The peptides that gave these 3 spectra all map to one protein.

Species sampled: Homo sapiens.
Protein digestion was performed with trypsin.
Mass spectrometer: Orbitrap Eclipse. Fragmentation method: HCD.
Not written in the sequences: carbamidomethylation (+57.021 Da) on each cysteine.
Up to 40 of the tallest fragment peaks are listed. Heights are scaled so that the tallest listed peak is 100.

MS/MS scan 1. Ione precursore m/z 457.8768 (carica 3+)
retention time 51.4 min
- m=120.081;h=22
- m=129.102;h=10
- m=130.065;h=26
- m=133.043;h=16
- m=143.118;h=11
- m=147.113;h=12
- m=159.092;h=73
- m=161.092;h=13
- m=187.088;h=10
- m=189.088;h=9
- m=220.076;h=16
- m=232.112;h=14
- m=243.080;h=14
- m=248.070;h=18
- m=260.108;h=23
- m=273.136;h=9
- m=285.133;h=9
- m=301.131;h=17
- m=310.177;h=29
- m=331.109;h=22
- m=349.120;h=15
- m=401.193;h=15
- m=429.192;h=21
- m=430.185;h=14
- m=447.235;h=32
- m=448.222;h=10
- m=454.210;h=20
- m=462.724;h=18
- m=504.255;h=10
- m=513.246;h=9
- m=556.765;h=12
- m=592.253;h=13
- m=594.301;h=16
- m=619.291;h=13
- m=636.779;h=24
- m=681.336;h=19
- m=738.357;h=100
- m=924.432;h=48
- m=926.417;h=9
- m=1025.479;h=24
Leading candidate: VCSTWGSFHYK (confidence 99%)
Assigned peaks: y6 738.357 | imm(W) 159.092 | y7 924.432 | y3 447.235 | y2 310.177 | y10(2+) 636.779 | y8 1025.479 | b2 260.108 | imm(F) 120.081 | int CST-18 331.109 | int GSFH 429.192 | y7-17(2+) 454.210 | y5 681.336 | y7(2+) 462.724 | int CS 248.070 | int HY 301.131 | int CS-28 220.076 | y4 594.301 | imm(C(cam)) 133.043 | int CST 349.120 | a2 232.112 | int ST-28 161.092 | y1 147.113 | y9(2+) 556.765 | y1-18 129.102 | int ST 189.088 | int HY-28 273.136 | int FH 285.133 | y8(2+) 513.246

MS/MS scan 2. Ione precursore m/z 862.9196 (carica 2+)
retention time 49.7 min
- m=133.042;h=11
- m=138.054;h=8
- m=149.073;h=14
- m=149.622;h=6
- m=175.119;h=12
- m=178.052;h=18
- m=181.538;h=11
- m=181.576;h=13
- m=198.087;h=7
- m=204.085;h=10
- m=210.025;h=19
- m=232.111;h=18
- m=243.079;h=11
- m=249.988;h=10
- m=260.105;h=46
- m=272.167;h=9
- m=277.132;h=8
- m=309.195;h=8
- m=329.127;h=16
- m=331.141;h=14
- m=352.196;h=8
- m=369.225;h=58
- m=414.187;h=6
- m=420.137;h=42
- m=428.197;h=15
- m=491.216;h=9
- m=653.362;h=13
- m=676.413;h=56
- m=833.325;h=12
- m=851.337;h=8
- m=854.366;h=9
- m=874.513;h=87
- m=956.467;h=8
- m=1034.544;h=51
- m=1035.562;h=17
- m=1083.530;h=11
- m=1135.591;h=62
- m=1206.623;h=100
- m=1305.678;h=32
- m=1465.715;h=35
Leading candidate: MQCVATCPTPPLPPR (confidence 99%)
Assigned peaks: y11 1206.623 | y8 874.513 | y10 1135.591 | y3 369.225 | y6 676.413 | y9 1034.544 | b2 260.105 | b3 420.137 | y13 1465.715 | y12 1305.678 | a2 232.111 | int CVA 331.141 | y12(2+) 653.362 | y1 175.119 | imm(C(cam)) 133.042 | b2-17 243.079 | y2 272.167 | y3-17 352.196

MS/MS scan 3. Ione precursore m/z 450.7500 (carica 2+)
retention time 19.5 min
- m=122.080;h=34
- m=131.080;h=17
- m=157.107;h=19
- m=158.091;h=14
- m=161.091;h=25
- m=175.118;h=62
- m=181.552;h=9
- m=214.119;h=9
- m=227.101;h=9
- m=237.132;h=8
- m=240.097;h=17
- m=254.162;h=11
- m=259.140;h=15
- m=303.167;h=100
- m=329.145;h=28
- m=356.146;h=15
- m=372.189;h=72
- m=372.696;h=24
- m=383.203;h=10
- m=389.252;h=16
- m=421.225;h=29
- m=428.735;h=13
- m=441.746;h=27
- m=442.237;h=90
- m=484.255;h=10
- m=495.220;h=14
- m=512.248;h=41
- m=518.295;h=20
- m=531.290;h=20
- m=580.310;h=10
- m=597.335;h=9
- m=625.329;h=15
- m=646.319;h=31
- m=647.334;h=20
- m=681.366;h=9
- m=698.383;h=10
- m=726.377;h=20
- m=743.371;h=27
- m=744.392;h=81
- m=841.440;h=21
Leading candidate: RPEEITR (confidence 99%)
Assigned peaks: prec-17(2+) 442.237 | y6 744.392 | y1 175.118 | b4 512.248 | prec-18(2+) 441.746 | y6(2+) 372.696 | b6 726.377 | y4 518.295 | y5 647.334 | y1-18 157.107 | y3 389.252 | y2-17 259.140 | int PEE 356.146 | b5 625.329 | b4-17 495.220 | y1-17 158.091 | b2 254.162 | a6 698.383 | b3 383.203 | int PE 227.101 | a5 597.335 | b2-17 237.132

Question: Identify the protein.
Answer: Mucin-5AC (MUC5AC, P98088).